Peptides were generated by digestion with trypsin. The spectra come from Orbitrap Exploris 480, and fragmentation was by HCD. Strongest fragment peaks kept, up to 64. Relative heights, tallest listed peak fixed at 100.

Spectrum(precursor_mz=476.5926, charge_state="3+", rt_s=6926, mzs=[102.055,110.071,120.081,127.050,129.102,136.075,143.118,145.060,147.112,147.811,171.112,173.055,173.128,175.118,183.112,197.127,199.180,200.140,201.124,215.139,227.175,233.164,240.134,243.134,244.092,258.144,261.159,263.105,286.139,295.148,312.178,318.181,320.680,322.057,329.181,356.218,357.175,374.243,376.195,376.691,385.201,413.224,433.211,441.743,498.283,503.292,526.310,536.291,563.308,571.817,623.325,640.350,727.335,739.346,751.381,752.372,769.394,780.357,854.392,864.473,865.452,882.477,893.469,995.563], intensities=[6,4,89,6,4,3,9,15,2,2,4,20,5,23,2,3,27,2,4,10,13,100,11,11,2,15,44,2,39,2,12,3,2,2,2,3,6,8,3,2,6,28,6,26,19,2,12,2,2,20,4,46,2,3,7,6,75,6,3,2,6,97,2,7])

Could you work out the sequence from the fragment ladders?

With a charge of 3+, the precursor at m/z 476.5926 amounts to 1426.756 Da as a neutral molecule.

y-ion series, C-terminus onward, starting at 19.018 (water plus a proton):
y1 175.118: +156.100 = R
y2 312.178: +137.060 = H
y3 413.224: +101.046 = T
y4 526.310: +113.086 = L/I
y5 640.350: +114.040 = N
y6 769.394: +129.044 = E
y7 882.477: +113.083 = L/I
y8 995.563: +113.086 = L/I
Beyond the last y ion, up to the whole peptide (MH+): 432.20 = a stretch that the mass alone does not identify

b ladder, starting at 1.007 for a proton, read from the N-terminus:
b2 173.055: +172.048 = a gap that could be D + G
b3 286.139: +113.084 = L/I
b4 433.211: +147.072 = F

These singly charged ions give only part of the sequence: <gap 172.048>LFLLENLTHR. Mass does not tell L from I, so L stands for either.

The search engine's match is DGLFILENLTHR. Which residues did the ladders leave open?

Gap 172.048 -> DG (172.048)
Its calculated mass is 1426.757 Da, and the precursor gives 1426.756.

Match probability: 0.99
Fragment assignments: 102.055 imm E | 110.071 imm H | 120.081 imm F | 143.118 internal GL-CO | 145.060 a2 | 171.112 internal GL | 173.055 b2 | 175.118 y1 | 197.127 internal LT-H2O | 199.180 internal IL-CO | 215.139 internal LT | 227.175 internal IL | 233.164 internal LF-CO | 243.134 internal LE | 244.092 internal EN | 258.144 a3 | 261.159 internal LF | 286.139 b3 | 295.148 y2-NH3 | 312.178 y2 | 318.181 internal GLF | 320.680 y5(2+) | 329.181 internal NLT | 356.218 internal ILE | 357.175 internal LEN | 374.243 internal LFI | 376.195 y6-H2O(2+) | 376.691 y6-NH3(2+) | 385.201 y6(2+) | 413.224 y3 | 433.211 b4 | 441.743 y7(2+) | 498.283 y8(2+) | 526.310 y4 | 563.308 y9-NH3(2+) | 571.817 y9(2+) | 623.325 y5-NH3 | 640.350 y5 | 751.381 y6-H2O | 752.372 y6-NH3 | 769.394 y6 | 864.473 y7-H2O | 865.452 y7-NH3 | 882.477 y7 | 995.563 y8